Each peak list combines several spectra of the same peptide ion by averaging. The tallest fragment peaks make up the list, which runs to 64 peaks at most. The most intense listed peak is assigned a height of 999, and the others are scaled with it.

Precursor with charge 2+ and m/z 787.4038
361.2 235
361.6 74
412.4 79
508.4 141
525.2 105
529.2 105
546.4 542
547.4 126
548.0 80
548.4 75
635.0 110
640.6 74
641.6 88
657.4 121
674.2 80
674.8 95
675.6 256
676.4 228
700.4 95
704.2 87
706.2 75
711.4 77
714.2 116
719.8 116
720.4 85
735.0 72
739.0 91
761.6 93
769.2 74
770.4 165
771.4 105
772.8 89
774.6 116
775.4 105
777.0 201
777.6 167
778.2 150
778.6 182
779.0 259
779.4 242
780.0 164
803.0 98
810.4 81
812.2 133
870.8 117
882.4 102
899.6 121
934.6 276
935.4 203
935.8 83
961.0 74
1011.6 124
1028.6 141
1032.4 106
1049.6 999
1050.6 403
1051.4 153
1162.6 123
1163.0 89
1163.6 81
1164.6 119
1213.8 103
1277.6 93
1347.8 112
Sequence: LLANIDC[Carbamidomethyl]VEGQSVR
Est. probability: 0.99
Mods: carbamidomethylation on C7
Elemental formula: C65H112N20O23S
Backbone bonds with an ion: 8 of 13
Identified fragments: {"y3": 361.2, "b4": 412.4, "b5-NH3": 508.4, "y5": 546.4, "y5 isotope": 547.4, "b6": 640.6, "y6-H2O": 657.4, "y7": 774.6, "precursor-H2O 2+": 778.6, "b8": 899.6, "y8": 934.6, "y8 isotope": 935.4, "b9-NH3": 1011.6, "b9": 1028.6, "y9": 1049.6, "y9 isotope": 1050.6, "y10": 1162.6, "b11": 1213.8, "y12": 1347.8}

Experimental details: The analysed material came from Danio rerio. Acquired with CID fragmentation. Fragment tolerance: 0.5 m/z.